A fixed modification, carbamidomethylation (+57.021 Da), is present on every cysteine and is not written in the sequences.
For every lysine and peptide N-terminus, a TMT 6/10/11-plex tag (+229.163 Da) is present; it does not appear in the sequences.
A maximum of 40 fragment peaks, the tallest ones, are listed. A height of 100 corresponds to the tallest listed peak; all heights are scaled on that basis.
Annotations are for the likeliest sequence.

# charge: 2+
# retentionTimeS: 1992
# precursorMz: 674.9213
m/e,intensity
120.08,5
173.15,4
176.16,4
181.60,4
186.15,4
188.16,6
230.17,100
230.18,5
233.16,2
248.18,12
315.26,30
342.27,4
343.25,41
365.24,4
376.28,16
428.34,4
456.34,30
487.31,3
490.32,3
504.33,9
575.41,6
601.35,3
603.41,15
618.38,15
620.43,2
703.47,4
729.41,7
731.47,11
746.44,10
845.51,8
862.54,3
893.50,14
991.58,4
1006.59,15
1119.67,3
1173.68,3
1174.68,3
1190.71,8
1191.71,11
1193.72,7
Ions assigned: 120.08 -> F immonium; 230.17 -> tag ion; 315.26 -> a1; 343.25 -> b1; 376.28 -> y1; 428.34 -> a2; 456.34 -> b2; 487.31 -> y2-NH3; 504.33 -> y2; 575.41 -> a3; 601.35 -> y3-NH3; 603.41 -> b3; 618.38 -> y3; 703.47 -> a4; 729.41 -> y4-NH3; 731.47 -> b4; 746.44 -> y4; 845.51 -> b5; 893.50 -> y5; 1006.59 -> y6
Proposed sequence: ILFQNQK
Confidence: 0.99
PTMs: only the fixed ones; Chemical formula: C57[13C]8H107N13[15N]2O15; Precursor mass error: +0.0 ppm; Backbone bonds with an ion: 6 of 6; Precursor neutral mass: 1347.828 Da; Stretches of unproven order: none

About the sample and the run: The sample was obtained from Rattus norvegicus. Sample conditions: material: whole brain. Protein digestion was performed with trypsin. Instrument: Orbitrap Fusion (fragmentation by HCD).